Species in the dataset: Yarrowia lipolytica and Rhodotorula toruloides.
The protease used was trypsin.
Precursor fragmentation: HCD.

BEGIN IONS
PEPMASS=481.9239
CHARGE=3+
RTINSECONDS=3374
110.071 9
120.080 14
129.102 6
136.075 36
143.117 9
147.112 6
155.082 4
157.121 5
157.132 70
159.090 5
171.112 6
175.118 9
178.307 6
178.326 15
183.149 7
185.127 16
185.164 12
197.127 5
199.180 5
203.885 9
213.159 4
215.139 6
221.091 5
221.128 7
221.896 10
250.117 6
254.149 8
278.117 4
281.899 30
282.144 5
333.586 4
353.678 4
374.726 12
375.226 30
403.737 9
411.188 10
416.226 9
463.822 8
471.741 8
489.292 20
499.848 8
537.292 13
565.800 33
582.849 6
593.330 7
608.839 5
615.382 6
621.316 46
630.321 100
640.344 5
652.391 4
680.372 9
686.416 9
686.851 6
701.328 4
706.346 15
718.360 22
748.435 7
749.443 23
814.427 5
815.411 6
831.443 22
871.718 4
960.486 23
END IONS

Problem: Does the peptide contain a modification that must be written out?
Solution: No reportable modification.

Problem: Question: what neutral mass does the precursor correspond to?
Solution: 1442.750 Da [(m/z − 1.00728) × 3].

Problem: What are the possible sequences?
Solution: AIEGIELNDWRK [very strong]

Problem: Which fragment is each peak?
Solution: y10 2+ at 630.321; a2 at 157.132; y10-H2O 2+ at 621.316; y9 2+ at 565.800; y7 at 960.486; y6 at 831.443; y5 at 718.360; y3 at 489.292; b2 at 185.127; y8 2+ at 537.292; y6 2+ at 416.226; internal GI-CO at 143.117; y7-H2O 2+ at 471.741; internal GI at 171.112; y1-H2O at 129.102; y1 at 147.112; W immonium at 159.090; y5-NH3 at 701.328

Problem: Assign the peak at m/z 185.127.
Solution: Ion b2 is the peak at m/z 185.127: the first 2 residues (AI), charge 1+.

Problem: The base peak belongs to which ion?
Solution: The peak at m/z 630.321 is y10 2+: the last 10 residues (EGIELNDWRK), charge 2+.